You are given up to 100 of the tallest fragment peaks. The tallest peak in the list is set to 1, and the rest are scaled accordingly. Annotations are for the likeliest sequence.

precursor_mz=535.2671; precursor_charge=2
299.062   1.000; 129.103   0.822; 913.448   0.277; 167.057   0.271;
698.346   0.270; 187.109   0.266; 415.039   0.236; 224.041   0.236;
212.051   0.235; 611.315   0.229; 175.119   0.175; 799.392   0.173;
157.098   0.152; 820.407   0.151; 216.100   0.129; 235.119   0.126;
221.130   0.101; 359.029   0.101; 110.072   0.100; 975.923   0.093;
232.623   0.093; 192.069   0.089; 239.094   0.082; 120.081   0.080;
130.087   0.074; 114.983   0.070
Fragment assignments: 175.119 = y1, 611.315 = y5, 698.346 = y6, 799.392 = y7, 913.448 = y8, 157.098 = b2, 129.103 = a2
Peptide call: GVNTSSYSVR
Confidence: high
Close rivals: none found
Elemental formula: C44H72N14O17 | Calculated monoisotopic mass: 1068.5200 Da | Precursor error: -0.3 ppm | Share of listed intensity explained: 37% | Order taken from the database: G1-V2, S6-V9

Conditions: This one is from Bacillus subtilis subsp. subtilis str. 168. Conditions of this sample: strain: 168. Proteolysis: trypsin. Analysis was carried out on Q Exactive.